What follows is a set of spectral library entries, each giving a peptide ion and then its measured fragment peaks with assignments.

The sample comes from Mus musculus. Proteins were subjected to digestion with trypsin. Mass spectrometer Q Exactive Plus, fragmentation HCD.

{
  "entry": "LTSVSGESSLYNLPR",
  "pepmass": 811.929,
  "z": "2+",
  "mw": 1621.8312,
  "peaks": {"129.102": 0.43, "136.075": [0.72, "immonium Y"], "143.117": 0.23, "147.113": 0.25, "159.112": [0.19, "internal SV-CO"], "171.112": 0.21, "175.119": [0.44, "y1"], "187.107": [0.23, "internal SV"], "187.143": [0.24, "a2"], "197.128": [0.24, "b2-H2O"], "209.140": 0.36, "215.139": [0.28, "b2"], "219.116": 0.28, "223.107": 0.27, "237.134": 0.38, "244.165": 0.29, "247.110": 0.25, "251.101": 0.19, "266.150": 0.29, "272.171": [0.38, "y2"], "284.160": [0.44, "b3-H2O"], "288.202": 0.22, "347.183": 0.43, "366.129": 0.41, "499.298": [0.17, "y4"], "513.303": 0.18, "662.360": [0.27, "y5"], "766.425": 0.18, "801.485": 0.19, "844.405": 0.21, "862.480": [0.19, "y7"], "930.527": 0.23, "949.509": [0.51, "y8"], "1059.560": 0.44, "1135.570": [0.66, "y10"], "1198.553": 0.34, "1222.605": [1.00, "y11"], "1245.624": 0.35, "1257.662": 0.41, "1408.703": [0.22, "y13"]}
}
Posterior probability: 90%

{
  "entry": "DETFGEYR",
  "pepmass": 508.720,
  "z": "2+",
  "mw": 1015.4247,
  "peaks": {"72.081": 0.48, "74.061": [0.15, "immonium T"], "84.045": [0.30, "immonium E-H2O"], "84.081": 0.47, "86.097": 1.00, "88.040": [0.19, "a1"], "101.071": 0.13, "102.055": [0.30, "immonium E"], "110.071": 0.19, "115.087": 0.15, "120.081": [0.25, "immonium F"], "129.102": 0.60, "130.086": 0.15, "136.075": [0.56, "immonium Y"], "143.081": 0.15, "147.113": 0.30, "159.076": 0.19, "175.119": [0.37, "y1"], "181.060": 0.17, "182.129": 0.15, "183.113": 0.42, "187.071": 0.24, "187.107": 0.28, "199.180": 0.16, "200.139": 0.32, "217.081": [0.56, "a2"], "221.128": 0.18, "228.134": 0.30, "245.076": [0.40, "b2"], "288.202": 0.22, "338.182": [0.38, "y2"], "432.281": 0.15, "499.288": 0.15, "524.245": [0.58, "y4"], "558.336": 0.18, "563.329": 0.35, "602.387": 0.19, "671.312": [0.41, "y5"], "772.360": [0.40, "y6"], "788.451": 0.19}
}
Posterior probability: 99%

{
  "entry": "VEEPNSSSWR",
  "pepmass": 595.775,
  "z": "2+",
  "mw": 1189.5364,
  "peaks": {"84.045": [0.22, "immonium E-H2O"], "84.081": 0.33, "86.097": 0.63, "97.730": 0.10, "101.071": 0.20, "102.055": [0.17, "immonium E"], "110.072": 0.36, "120.081": 0.19, "129.102": 0.57, "130.086": 0.11, "136.076": 0.36, "147.112": 0.20, "171.113": 0.09, "173.092": 0.10, "173.128": 0.10, "175.119": [0.39, "y1"], "183.112": 0.10, "185.164": 0.14, "187.144": 0.12, "201.123": [0.63, "a2"], "209.139": 0.09, "215.139": 0.10, "229.118": [0.57, "b2"], "251.102": 0.23, "279.097": 0.15, "315.202": 0.25, "350.134": 0.11, "417.198": [0.29, "y7++"], "535.259": [0.13, "y4"], "556.319": 0.24, "622.294": [0.16, "y5"], "677.336": 0.12, "736.341": [0.16, "y6"], "740.402": 0.10, "804.401": 0.10, "833.388": [1.00, "y7"], "944.421": [0.09, "y8-H2O"], "945.407": [0.10, "y8-NH3"], "953.474": 0.09, "962.432": [0.30, "y8"]}
}
Posterior probability: 99%